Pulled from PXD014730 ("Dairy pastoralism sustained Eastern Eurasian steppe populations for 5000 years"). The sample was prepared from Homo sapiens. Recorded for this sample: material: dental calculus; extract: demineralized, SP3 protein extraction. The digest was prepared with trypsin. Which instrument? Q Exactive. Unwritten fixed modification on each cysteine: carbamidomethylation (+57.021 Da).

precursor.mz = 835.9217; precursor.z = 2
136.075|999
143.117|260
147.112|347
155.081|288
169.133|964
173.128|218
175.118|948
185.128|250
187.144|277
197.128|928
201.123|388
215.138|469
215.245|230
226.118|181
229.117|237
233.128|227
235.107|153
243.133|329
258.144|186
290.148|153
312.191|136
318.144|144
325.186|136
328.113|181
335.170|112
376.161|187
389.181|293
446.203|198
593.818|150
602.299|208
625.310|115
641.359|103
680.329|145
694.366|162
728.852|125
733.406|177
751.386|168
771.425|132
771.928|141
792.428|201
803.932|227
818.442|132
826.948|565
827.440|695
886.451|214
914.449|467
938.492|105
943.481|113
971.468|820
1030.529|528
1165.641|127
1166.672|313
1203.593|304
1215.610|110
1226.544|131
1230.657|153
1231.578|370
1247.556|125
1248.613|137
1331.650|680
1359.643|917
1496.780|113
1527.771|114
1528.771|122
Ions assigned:
136.075	immonium Y
143.117	a2
197.128	y2-H2O
215.138	y2
312.191	y3
318.144	int YGP
325.186	int QPV
389.181	int PYQ
446.203	int GPYQ
680.329	b12++
694.366	b6
728.852	b13++
751.386	b7
886.451	a8
914.449	b8
943.481	a9
971.468	b9
1203.593	a11
1231.578	b11
1331.650	a12
1359.643	b12
Plausible peptides: {"IGRFGYGYGPYQPVP": "99%"}
Mods: none
Error: +2.1 ppm
Protein match: Statherin (STATH, P02808)
Residues: 30-44
Neutral mass: 1669.829 Da
Peptide ends: one end was not made by the enzyme